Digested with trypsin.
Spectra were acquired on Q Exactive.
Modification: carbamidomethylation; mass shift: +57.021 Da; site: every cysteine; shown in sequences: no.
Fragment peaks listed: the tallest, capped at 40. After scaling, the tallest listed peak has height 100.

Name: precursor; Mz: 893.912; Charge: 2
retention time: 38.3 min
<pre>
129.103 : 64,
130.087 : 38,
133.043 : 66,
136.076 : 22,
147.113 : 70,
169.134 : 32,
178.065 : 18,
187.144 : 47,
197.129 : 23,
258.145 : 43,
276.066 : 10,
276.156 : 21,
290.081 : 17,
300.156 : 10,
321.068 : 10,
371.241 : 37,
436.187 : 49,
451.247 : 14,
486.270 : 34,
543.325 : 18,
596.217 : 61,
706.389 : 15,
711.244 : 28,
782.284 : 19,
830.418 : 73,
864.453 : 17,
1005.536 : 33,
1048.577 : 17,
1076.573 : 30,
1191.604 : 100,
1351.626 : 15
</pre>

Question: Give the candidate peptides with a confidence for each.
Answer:
- TLRATYGELADCCEK [99%]

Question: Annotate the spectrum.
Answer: 129.103 y1-H2O, 130.087 y1-NH3, 133.043 imm. C(cam), 136.076 imm. Y, 147.113 y1, 187.144 a2, 197.129 b2-H2O, 258.145 y2-H2O, 276.066 internal DC, 276.156 y2, 290.081 internal CE, 300.156 internal GEL, 321.068 internal CC, 371.241 b3, 436.187 y3, 543.325 b5, 596.217 y4, 706.389 b6, 711.244 y5, 782.284 y6, 1005.536 b9, 1048.577 a10, 1076.573 b10, 1191.604 b11, 1351.626 b12

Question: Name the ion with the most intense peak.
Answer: The signal at m/z 1191.604 is annotated b11: the first 11 residues (TLRATYGELAD), charge 1+.

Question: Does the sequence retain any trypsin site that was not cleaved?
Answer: 1, namely after R3.

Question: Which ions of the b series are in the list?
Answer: b3, b5, b6, b9, b10, b11 and b12.